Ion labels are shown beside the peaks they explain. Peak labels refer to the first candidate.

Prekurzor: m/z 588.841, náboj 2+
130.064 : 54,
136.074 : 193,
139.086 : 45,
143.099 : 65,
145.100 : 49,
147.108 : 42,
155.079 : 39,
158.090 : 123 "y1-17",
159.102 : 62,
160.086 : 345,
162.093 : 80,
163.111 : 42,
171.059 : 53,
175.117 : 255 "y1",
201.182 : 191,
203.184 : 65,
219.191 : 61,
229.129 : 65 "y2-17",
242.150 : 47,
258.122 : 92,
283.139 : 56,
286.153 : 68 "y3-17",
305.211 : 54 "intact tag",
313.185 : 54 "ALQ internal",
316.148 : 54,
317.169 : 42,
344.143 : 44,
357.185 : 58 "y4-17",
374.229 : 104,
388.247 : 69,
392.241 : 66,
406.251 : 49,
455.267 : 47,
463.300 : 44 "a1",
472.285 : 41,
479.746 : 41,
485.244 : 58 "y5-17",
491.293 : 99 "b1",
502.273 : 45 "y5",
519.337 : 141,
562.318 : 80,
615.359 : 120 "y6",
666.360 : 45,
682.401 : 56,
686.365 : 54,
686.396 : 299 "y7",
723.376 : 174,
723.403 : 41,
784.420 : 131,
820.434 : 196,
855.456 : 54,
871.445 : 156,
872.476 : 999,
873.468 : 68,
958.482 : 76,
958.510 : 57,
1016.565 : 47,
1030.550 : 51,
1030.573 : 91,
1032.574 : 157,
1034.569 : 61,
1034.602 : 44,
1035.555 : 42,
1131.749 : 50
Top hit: (itraq8)-WALQAGAR - 0.99
Modifications: an iTRAQ 8-plex tag on the N-terminus | Calculated mass: 1175.6718 Da | Explained intensity: 21% | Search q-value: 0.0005 | Observed mass: 1175.667 Da

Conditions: The biological material was derived from Mus musculus. The sample: material: cultured fibroblast cells; time: 24 h treatment; medium: DMEM with 10% fetal bovine serum; mixed in run: normal NIH-3T3 and Ras-transformed NIH-3T3 cells treated with vehicle (DMSO), geldanamycin, PU-H71 or pochoxime A. Proteolytic enzyme: trypsin. Source instrument: TripleTOF 5600.